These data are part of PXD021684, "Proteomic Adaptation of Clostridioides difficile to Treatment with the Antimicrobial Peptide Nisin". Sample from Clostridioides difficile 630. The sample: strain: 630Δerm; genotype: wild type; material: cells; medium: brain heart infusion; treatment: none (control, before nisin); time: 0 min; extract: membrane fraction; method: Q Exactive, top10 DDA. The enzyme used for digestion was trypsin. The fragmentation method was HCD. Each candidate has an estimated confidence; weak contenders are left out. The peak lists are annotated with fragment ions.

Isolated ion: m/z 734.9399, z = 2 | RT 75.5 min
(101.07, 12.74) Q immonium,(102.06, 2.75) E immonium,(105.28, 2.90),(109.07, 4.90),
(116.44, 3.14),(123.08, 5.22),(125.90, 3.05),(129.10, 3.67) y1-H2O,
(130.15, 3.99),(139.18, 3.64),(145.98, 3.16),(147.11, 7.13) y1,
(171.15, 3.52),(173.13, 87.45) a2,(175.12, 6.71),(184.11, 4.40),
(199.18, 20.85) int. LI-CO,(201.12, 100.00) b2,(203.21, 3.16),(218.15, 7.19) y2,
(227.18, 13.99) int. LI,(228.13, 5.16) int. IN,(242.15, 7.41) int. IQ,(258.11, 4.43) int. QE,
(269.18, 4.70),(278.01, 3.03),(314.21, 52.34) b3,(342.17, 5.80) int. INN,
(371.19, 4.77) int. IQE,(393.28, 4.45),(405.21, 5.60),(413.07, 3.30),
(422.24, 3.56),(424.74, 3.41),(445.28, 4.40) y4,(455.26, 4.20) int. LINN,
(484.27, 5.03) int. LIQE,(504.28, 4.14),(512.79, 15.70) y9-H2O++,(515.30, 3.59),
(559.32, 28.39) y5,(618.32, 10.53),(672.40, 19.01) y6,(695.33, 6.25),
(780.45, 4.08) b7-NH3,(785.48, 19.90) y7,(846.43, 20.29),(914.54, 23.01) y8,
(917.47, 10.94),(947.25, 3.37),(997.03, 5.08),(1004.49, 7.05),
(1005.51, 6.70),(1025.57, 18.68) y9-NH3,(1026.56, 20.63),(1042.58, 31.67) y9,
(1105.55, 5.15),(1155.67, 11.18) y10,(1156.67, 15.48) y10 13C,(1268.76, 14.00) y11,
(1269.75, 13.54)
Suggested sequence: TVLIQELINNIAK
How sure: high, 99%
Modifications: none
Formula: C66H117N17O20
Monoisotopic mass: 1467.8661 Da
Precursor error: -0.6 ppm
Bond coverage: 10 of 12
Source protein: ATP synthase subunit beta (atpD, Q180W5)
Observed mass: 1467.865 Da
Order not shown by the fragments: T1-V2, N10-I11